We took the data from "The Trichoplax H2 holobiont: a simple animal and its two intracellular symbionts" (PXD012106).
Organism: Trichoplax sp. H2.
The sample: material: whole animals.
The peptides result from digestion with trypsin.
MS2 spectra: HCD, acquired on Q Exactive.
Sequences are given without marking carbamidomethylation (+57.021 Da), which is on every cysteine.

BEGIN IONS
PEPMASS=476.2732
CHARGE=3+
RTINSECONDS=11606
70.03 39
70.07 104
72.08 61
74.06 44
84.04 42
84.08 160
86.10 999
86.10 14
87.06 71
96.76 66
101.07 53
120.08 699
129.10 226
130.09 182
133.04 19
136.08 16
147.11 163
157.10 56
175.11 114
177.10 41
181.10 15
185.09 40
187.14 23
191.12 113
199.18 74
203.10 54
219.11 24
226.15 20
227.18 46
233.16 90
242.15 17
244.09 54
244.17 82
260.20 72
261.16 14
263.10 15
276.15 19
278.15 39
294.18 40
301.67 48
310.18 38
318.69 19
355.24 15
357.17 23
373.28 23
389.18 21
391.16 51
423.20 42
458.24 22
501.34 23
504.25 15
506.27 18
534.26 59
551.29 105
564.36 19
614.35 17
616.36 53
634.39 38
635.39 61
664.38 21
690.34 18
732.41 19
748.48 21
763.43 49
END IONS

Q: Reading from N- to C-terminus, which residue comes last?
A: The residue is lysine (K).

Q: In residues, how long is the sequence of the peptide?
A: 12 residues long.

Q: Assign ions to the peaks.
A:
imm(P): 70.07
y1++: 74.06
imm(Q-NH3): 84.04
imm(K-NH3): 84.08
imm(L/I): 86.10
imm(N): 87.06
imm(Q): 101.07
imm(F): 120.08
y1-H2O: 129.10
y1-NH3: 130.09
y1: 147.11
y3++: 187.14
int(IL-CO): 199.18
b2: 226.15
int(IL): 227.18
int(LF-CO): 233.16
int(QI): 242.15
int(DQ): 244.09
y2: 260.20
int(LF): 261.16
int(FD): 263.10
b5++: 276.15
int(QIL): 355.24
int(DQI): 357.17
y3: 373.28
int(FDQ): 391.16
int(PPNN): 423.20
y4: 501.34
int(LFDQ): 504.25
b5-NH3: 534.26
b5: 551.29
y5: 616.36
b6: 664.38
y6: 763.43

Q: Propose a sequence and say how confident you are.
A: KPPNNLFDQILK, 99%